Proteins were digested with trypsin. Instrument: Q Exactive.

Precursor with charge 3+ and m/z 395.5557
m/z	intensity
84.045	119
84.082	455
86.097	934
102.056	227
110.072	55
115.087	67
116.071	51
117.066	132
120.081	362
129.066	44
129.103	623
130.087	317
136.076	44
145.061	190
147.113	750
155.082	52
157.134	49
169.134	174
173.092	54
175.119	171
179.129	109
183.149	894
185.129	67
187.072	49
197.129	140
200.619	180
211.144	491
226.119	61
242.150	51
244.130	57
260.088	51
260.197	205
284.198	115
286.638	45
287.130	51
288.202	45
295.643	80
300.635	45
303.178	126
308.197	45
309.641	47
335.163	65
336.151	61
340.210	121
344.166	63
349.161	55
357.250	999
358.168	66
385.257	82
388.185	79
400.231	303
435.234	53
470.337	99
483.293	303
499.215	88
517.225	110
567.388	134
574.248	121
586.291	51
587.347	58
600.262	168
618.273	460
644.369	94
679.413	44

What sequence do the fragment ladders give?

With a charge of 3+, the precursor at m/z 395.5557 amounts to 1183.645 Da as a neutral molecule.

Series: y; read from: C-terminus; start: water plus a proton (19.018):
y1 147.113: +128.095 = K
y2 260.197: +113.084 = L/I
y3 357.250: +97.053 = P
y4 470.337: +113.087 = L/I
y5 567.388: +97.051 = P
Remaining mass between the last y ion and MH+: 617.26 = a stretch of undetermined residues

b-ion ladder, read starting at the N-terminus, from a single proton (1.007):
b2 145.061: +144.054 = a mass that would fit G + S
b3 260.088: +115.027 = D
b4 388.185: +128.097 = K
b5 517.225: +129.040 = E
b6 618.273: +101.048 = T

The steps fix [144.054 Da]DKETPLPLK, where a mass stands for residues that they leave open. L is written for L/I.

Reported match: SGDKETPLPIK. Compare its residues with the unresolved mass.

SG weighs 144.053, for the gap of 144.054.
The peptide's calculated mass is 1183.645 Da.

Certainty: firm
Marked peaks:
mz,ion
147.11,y1+ +K
260.20,y2+ +I
357.25,y3+ +P
179.13,y3++
470.34,y4+ +L
567.39,y5+ +P
284.20,y5++
145.06,b2+ +SG
260.09,b3+ +D
388.19,b4+ +K
517.23,b5+ +E
618.27,b6+ +T
309.64,b6++
358.17,b7++ +P
129.10,y1-H2O+
130.09,y1-NH3+
499.22,b5-H2O+
600.26,b6-H2O+
300.64,b6-H2O++
349.16,b7-H2O++
117.07,a2+
183.15,internal-PL-CO
211.14,internal-PL
244.13,internal-DK
308.20,internal-PLP
84.05,immonium E-H2O
84.08,immonium K-NH3
86.10,immonium L/I
102.06,immonium E